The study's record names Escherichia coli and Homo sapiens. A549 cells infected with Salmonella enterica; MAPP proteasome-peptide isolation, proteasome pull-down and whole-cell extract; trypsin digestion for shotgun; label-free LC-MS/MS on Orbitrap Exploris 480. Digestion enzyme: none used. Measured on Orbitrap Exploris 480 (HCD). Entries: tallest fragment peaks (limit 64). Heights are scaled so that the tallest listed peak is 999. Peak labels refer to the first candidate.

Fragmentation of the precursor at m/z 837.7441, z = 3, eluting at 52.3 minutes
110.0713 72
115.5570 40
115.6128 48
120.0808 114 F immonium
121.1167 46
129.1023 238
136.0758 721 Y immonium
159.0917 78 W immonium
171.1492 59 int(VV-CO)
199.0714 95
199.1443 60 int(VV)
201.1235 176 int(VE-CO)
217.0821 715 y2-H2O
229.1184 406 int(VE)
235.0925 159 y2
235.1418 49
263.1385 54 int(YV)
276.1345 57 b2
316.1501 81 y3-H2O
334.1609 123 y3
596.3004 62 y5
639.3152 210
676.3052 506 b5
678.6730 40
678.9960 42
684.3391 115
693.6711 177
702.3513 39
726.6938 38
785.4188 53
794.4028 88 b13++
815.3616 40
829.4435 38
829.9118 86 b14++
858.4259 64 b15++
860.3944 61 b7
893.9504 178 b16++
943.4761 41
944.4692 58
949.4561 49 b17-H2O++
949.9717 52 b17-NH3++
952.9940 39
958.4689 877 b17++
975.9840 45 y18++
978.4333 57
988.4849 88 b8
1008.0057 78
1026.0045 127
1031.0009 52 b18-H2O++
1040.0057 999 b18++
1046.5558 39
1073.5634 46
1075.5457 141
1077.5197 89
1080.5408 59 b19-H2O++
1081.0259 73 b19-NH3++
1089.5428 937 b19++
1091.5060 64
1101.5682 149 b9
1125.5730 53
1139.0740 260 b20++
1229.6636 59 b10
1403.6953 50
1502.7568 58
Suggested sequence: FQERDPSKIKWGDAGAEYVVES (confidence 99%)
Modified residues: none
Formula: C112H167N29O37
Monoisotopic mass: 2510.2078 Da
Precursor mass error: +1.1 ppm
Matched intensity: 76%
Protein match: Glyceraldehyde-3-phosphate dehydrogenase (GAPDH, P04406)
Order not shown by the fragments: F1-Q2, E3-R4, P6-S7, W11-D13, E21-S22